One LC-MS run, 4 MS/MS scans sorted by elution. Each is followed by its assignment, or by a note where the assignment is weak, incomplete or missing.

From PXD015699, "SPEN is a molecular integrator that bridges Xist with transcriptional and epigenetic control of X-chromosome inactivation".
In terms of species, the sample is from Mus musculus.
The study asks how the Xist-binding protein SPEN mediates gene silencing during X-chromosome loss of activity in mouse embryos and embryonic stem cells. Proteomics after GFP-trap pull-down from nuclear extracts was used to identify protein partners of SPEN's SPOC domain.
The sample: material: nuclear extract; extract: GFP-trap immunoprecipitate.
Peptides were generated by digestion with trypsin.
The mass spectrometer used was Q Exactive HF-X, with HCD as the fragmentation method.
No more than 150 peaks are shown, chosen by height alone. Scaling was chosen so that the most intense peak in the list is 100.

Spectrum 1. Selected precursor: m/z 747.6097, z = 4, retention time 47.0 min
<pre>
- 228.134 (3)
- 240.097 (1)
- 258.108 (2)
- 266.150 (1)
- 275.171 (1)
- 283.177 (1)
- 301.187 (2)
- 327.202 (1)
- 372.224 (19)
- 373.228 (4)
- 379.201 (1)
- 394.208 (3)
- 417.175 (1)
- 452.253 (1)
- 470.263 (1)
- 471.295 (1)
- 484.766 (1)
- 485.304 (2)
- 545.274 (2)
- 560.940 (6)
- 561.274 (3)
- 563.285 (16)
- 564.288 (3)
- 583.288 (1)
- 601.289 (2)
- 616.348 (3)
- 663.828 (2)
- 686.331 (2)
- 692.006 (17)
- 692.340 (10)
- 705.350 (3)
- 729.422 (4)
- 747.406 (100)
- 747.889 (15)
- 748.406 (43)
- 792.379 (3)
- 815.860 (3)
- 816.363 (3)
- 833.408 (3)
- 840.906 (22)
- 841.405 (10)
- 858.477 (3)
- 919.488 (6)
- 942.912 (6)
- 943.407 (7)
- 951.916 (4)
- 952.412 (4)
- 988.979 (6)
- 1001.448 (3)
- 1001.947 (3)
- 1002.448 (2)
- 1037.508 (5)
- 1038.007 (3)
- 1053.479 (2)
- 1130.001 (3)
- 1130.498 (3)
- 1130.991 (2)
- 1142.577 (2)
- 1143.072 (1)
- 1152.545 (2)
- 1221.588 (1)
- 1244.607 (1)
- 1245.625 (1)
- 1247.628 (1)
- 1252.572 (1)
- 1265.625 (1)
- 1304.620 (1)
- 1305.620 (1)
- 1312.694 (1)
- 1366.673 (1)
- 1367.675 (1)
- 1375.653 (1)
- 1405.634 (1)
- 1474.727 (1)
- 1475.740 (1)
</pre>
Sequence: GRGGPPGQFHDNANGGQ(-nh3)NGTVQEIMIPAGK 0.20; or GRGGPPGQFHDN(-nh3)ANGGQNGTVQEIMIPAGK 0.05; or GRGGPPGQFHDNAN(-nh3)GGQNGTVQEIMIPAGK 0.05
Marked peaks, taking the likeliest candidate:
275.171 y_3
372.224 y_4
373.228 y_4 iso1
470.263 VQEI internal
484.766 y_9-H2O++
485.304 y_5
616.348 y_6
815.860 b_17++
816.363 b_17++ iso1
858.477 y_8
942.912 b_20-H2O++
943.407 b_20-H2O++ iso1
951.916 b_20++
952.412 b_20++ iso1
1001.448 b_21++
1001.947 b_21++ iso1
1002.448 b_21++ iso2
1130.001 b_23++
1130.498 b_23++ iso1
1130.991 b_23++ iso2
1405.634 b_14

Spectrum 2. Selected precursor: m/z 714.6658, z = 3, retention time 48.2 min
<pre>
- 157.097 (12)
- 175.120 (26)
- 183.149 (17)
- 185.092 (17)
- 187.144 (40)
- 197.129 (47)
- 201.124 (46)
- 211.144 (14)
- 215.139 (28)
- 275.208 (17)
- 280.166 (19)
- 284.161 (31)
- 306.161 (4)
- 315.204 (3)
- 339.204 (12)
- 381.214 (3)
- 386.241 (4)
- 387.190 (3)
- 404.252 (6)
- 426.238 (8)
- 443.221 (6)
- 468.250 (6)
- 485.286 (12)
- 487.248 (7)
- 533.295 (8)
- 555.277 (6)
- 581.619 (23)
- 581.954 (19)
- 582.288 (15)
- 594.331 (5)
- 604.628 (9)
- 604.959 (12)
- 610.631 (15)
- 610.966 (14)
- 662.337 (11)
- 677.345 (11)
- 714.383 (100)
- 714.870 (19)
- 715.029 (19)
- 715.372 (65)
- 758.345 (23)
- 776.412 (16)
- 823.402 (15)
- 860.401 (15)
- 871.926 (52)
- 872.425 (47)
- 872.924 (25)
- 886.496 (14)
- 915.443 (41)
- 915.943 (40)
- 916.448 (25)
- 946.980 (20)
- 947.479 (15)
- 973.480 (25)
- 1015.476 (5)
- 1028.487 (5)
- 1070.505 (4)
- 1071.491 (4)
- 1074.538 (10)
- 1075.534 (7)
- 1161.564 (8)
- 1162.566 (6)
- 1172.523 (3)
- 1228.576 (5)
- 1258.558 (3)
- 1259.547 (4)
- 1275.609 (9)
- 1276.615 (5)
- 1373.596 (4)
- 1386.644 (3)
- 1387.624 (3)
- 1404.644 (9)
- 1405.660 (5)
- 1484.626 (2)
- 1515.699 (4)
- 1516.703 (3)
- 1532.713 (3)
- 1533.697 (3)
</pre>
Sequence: LTSPLQENSTLS(ph)EEEEKK 0.98
PTMs: phosphorylation on S12
Backbone bonds with an ion: 8 of 17
Marked peaks:
157.097 SP-CO internal
183.149 PL-CO internal
185.092 SP internal
187.144 a_2
197.129 b_2-H2O
211.144 PL internal
215.139 b_2
275.208 y_2
284.161 b_3-H2O
339.204 PLQ internal
381.214 b_4-H2O
386.241 y_3-H2O
387.190 y_6-H2O++
404.252 y_3
426.238 SPLQ internal
468.250 PLQE internal
487.248 y_8-H3PO4++
533.295 y_4
582.288 PLQEN internal
662.337 y_5
823.402 y_14-H3PO4++
860.401 y_7-H3PO4
871.926 y_15-H3PO4++
872.425 y_15-H3PO4++ iso1
872.924 y_15-H3PO4++ iso2
915.443 y_16-H3PO4++
915.943 y_16-H3PO4++ iso1
916.448 y_16-H3PO4++ iso2
973.480 y_8-H3PO4
1074.538 y_9-H3PO4
1075.534 y_9-H3PO4 iso1
1161.564 y_10-H3PO4
1162.566 y_10-H3PO4 iso1
1172.523 y_9
1259.547 y_10
1275.609 y_11-H3PO4
1276.615 y_11-H3PO4 iso1
1373.596 y_11
1404.644 y_12-H3PO4
1484.626 y_12-H2O
1532.713 y_13-H3PO4

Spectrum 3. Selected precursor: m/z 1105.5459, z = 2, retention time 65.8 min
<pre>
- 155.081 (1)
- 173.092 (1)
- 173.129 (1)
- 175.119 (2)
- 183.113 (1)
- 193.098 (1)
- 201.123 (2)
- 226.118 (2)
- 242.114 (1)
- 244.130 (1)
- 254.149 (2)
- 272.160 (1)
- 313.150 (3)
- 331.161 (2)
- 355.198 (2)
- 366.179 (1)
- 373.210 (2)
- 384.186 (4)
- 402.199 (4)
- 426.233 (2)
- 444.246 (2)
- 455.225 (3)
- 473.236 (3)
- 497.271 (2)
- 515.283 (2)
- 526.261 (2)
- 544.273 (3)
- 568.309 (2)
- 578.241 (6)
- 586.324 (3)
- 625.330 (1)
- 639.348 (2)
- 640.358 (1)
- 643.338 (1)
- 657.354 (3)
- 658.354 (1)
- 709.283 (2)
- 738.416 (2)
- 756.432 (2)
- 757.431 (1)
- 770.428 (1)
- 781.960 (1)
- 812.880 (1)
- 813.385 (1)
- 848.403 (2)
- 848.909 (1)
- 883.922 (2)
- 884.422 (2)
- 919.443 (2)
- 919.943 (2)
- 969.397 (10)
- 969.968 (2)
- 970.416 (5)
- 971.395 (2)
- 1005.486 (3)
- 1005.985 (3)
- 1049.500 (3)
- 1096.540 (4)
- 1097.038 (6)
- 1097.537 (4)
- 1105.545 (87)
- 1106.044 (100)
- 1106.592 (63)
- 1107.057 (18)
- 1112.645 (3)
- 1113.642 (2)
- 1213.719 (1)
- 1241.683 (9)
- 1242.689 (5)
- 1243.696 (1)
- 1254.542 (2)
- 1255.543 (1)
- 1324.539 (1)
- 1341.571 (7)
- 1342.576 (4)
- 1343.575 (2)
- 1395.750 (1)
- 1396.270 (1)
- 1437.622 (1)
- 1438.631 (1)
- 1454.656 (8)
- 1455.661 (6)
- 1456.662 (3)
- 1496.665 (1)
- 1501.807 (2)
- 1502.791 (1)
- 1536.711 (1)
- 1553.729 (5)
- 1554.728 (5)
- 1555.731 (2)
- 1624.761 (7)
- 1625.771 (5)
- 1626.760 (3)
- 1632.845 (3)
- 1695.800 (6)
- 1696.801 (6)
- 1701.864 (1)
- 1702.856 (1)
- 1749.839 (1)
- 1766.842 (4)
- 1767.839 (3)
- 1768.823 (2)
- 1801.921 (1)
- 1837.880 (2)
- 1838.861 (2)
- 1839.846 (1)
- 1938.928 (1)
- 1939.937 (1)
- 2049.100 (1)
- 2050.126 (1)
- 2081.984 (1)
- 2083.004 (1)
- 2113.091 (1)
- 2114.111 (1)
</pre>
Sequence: no reliable match

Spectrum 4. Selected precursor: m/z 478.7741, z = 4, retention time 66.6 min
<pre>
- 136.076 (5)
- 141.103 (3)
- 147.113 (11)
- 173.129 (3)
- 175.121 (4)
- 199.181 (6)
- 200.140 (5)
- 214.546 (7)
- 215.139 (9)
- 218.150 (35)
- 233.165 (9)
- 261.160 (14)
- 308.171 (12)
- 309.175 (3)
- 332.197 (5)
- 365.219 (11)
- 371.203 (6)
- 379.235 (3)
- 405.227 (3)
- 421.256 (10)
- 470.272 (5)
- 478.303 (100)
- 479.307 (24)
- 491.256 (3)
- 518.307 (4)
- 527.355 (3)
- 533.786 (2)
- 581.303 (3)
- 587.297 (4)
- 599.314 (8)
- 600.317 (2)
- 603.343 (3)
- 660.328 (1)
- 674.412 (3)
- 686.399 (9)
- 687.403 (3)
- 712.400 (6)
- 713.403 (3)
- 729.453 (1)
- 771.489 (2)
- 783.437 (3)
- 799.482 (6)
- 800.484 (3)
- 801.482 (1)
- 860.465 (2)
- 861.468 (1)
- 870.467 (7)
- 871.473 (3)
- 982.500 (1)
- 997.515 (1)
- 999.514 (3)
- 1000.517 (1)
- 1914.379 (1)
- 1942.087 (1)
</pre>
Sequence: GLHLPPALLESALEVHSK via the M+1 peak 0.99
PTMs: none
Backbone bonds with an ion: 13 of 17
Marked peaks:
147.113 y_1
308.171 b_3
309.175 b_3 iso1
371.203 y_3
379.235 LPPA internal
421.256 b_4
470.272 y_4
491.256 y_9-H2O++
518.307 b_5
581.303 y_5-H2O
599.314 y_5
600.317 y_5 iso1
686.399 b_7
687.403 b_7 iso1
712.400 y_6
713.403 y_6 iso1
771.489 a_8
783.437 y_7
799.482 b_8
800.484 b_8 iso1
801.482 b_8 iso2
870.467 y_8
871.473 y_8 iso1
999.514 y_9
1000.517 y_9 iso1